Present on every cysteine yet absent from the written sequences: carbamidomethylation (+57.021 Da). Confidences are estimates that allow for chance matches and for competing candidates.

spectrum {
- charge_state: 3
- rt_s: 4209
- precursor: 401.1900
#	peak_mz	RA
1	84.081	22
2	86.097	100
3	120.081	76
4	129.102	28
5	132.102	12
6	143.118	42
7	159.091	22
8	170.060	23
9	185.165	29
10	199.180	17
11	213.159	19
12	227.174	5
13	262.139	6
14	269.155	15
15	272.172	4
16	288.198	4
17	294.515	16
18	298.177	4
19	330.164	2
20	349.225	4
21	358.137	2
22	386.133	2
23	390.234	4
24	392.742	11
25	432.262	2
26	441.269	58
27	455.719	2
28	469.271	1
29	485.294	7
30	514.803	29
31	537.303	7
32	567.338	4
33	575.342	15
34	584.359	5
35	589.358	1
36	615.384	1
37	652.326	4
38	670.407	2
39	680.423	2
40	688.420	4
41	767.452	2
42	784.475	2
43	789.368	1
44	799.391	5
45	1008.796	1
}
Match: WSEFDFKDK (prob. 99%)
PTMs: none; Molecular formula: C57H76N12O17; Precursor mass error: +2.5 ppm; Share of listed intensity explained: 31%; From protein: Putative phospholipase B-like 2 (F09B12.3, O62146); Residues: 549-557
Peak labels: 84.081 (immonium K-NH3), 120.081 (immonium F), 129.102 (y1-H2O), 159.091 (immonium W), 262.139 (y2), 269.155 (y4++), 390.234 (y3), 455.719 (y7-H2O++), 537.303 (y4), 652.326 (y5), 799.391 (y6)

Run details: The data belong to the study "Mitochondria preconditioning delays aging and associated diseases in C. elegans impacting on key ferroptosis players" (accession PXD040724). The material is from Caenorhabditis elegans. The sample: material: whole worms; extract: tryptic digest of worm lysate. For digestion, trypsin was used. Note that the instrument was Q Exactive.